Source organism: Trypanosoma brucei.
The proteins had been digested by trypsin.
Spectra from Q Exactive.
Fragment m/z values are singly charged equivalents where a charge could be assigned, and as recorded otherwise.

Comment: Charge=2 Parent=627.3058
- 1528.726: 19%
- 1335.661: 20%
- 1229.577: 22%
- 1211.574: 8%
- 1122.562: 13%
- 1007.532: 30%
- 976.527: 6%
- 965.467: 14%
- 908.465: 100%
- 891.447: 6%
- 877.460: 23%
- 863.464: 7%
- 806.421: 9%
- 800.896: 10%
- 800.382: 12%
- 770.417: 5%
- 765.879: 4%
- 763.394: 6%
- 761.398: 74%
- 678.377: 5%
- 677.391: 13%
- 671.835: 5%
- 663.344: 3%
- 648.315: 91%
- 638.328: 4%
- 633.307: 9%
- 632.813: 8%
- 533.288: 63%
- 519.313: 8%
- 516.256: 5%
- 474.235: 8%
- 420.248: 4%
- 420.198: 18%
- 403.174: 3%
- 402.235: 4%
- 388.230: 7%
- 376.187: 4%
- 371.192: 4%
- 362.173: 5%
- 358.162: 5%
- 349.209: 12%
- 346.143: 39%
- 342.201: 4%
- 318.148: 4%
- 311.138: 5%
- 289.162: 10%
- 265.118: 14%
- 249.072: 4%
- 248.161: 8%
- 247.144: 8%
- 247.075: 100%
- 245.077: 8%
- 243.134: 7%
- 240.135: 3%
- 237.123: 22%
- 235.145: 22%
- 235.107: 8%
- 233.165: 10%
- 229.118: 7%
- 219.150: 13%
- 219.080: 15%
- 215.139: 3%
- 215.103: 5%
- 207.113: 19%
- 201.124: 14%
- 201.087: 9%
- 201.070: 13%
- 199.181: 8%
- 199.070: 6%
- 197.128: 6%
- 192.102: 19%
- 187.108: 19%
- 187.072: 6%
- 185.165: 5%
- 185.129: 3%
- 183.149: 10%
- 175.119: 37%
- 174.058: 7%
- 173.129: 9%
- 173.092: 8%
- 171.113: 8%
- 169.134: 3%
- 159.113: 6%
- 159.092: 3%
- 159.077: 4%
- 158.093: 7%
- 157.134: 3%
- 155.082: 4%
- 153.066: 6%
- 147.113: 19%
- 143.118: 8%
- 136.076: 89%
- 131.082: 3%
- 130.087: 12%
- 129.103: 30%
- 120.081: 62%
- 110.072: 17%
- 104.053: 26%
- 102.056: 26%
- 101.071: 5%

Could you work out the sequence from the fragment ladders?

The uncharged mass of the precursor at m/z 627.3058 (2+) is 1252.597 Da.

y series from the C-terminal end, starting value H2O + H+ (19.018):
y1 175.119: +156.101 = R
y2 289.162: +114.043 = N
y3 420.198: +131.036 = M
y4 533.288: +113.090 = L/I
y5 648.315: +115.027 = D
y6 761.398: +113.083 = L/I
y7 908.465: +147.067 = F
y8 1007.532: +99.067 = V
y9 1122.562: +115.030 = D
From: last y ion; to: whole peptide (MH+); difference: 131.04 = M

From a start of one proton (1.007), the b ions read from the N-terminal end:
b2 247.075: +246.068 = a gap (could be D + M, in either order)
b3 346.143: +99.068 = V

Matched to MDVFLDIMNR, 1252.594 Da calc. The mass differences alone cannot distinguish L from I.

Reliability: very high
Ion assignments: 175.119 y(1), 289.162 y(2), 420.198 y(3), 533.288 y(4), 648.315 y(5), 761.398 y(6), 908.465 y(7), 1007.532 y(8), 1122.562 y(9), 247.075 b(2), 346.143 b(3), 158.093 y(1)-17, 403.174 y(3)-17, 516.256 y(4)-17, 891.447 y(7)-17, 219.080 a(2), 318.148 a(3), 187.108 internal-DV-28, 201.124 internal-LD-28, 215.103 internal-DV, 219.150 internal-VF-28, 229.118 internal-LD, 247.144 internal-VF, 342.201 internal-LDI, 362.173 internal-DVF, 376.187 internal-FLD, 104.053 imm M, 120.081 imm F